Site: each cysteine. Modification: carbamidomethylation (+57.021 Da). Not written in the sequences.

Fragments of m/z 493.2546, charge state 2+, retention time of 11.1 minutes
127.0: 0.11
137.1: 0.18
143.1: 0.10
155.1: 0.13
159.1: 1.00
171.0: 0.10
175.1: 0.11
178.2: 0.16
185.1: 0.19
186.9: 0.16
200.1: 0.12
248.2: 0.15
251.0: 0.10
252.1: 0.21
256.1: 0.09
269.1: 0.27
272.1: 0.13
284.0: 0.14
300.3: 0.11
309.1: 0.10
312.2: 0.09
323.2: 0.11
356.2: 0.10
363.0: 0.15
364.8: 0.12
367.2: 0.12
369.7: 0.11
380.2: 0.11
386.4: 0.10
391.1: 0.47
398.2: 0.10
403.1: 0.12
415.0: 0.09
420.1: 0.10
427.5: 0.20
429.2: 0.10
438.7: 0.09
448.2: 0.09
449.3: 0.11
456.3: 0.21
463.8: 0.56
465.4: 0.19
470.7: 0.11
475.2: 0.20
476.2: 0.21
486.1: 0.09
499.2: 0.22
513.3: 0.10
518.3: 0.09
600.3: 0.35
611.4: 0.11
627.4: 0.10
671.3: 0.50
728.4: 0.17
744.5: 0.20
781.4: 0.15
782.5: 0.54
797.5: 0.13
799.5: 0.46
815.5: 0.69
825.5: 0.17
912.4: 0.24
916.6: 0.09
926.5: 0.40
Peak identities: 137.1 = y1-H2O | 155.1 = y1 | 159.1 = a2 | 269.1 = y2 | 380.2 = y3-H2O | 398.2 = y3 | 499.2 = y4 | 600.3 = y5 | 671.3 = y6 | 781.4 = y7-H2O | 799.5 = y7
Putative peptide: SVQATTENK[Label:13C(6)15N(2)]
P(correct): 99%
Modifications: a heavy SILAC label on K9 | Molecular formula: C33[13C]6H68N10[15N]2O17 | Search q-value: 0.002 | Order taken from the database: S1-V2

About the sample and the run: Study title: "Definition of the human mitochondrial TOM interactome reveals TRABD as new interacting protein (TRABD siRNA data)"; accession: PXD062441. Sample organism: Homo sapiens. Recorded for this sample: strain: HEK293 Flp-In T-REx; material: whole cell lysate; medium: SILAC DMEM high glucose with 10% dialyzed FBS; time: 72 h after siRNA transfection; silac mix: TRABD siRNA versus non-targeting siRNA. Protein digestion was performed with trypsin. The mass spectrometer used was Orbitrap Ascend, with HCD as the fragmentation method. Expect fragment mass errors of up to 0.5 m/z.